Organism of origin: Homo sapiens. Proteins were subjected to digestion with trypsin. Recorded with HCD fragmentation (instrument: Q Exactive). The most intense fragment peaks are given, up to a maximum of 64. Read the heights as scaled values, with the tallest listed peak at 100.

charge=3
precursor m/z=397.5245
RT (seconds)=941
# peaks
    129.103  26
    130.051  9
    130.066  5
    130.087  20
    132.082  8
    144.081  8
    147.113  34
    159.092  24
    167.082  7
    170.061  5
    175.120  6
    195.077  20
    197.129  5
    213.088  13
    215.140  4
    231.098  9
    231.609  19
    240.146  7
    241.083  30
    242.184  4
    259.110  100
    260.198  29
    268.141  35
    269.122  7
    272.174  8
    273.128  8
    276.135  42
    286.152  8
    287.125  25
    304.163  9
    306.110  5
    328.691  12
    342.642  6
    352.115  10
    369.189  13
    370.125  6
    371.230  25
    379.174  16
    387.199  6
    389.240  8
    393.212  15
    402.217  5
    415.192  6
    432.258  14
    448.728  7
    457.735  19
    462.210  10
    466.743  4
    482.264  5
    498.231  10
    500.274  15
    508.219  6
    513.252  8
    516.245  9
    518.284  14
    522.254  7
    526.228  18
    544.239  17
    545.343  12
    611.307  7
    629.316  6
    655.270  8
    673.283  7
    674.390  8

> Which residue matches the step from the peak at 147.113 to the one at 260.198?
Gap 113.085: leucine or isoleucine (L/I), residue mass 113.084.

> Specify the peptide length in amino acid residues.
9 amino acid residues.

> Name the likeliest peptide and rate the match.
EREEEEQ[Deamidated]LK, firm

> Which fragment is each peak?
y(1)-H2O at 129.10 | y(1)-NH3 at 130.09 | y(1) at 147.11 | y(2) at 260.20 | b(2)-H2O at 268.14 | b(2)-NH3 at 269.12 | b(2) at 286.15 | y(3)-H2O at 371.23 | a(3) at 387.20 | y(3) at 389.24 | b(3) at 415.19 | y(4)-H2O at 500.27 | a(4) at 516.25 | y(4) at 518.28 | y(8)-H2O 2+ at 522.25 | b(4)-H2O at 526.23 | b(4) at 544.24 | y(5)-H2O at 629.32 | b(5)-H2O at 655.27 | b(5) at 673.28

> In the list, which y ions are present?
y1, y2, y3 and y4.